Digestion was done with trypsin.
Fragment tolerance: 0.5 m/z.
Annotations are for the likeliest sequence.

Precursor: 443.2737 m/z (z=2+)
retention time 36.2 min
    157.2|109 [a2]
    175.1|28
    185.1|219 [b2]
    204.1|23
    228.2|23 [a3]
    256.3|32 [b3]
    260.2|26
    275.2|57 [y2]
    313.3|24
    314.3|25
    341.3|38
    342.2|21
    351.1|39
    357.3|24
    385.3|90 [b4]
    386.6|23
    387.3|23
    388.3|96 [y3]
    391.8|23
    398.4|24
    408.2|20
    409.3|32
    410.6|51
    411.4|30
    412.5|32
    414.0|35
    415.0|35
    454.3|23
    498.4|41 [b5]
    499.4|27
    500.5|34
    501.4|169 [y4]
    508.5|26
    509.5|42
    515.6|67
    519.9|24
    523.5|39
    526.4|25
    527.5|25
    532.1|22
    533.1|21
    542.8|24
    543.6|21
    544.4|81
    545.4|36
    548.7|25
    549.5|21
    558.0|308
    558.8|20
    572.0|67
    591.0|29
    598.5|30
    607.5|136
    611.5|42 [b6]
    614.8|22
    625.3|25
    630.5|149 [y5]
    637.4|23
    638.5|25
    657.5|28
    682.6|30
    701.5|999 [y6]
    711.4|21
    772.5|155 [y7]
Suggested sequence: LAAEIIQK (confident)
Mods: none; Theoretical neutral mass: 884.5331 Da; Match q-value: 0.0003; From protein: Inducible T-cell costimulator (Icos, A0ABK0L672); Neutral mass: 884.533 Da; Residues whose order the peaks leave open: Q7-K8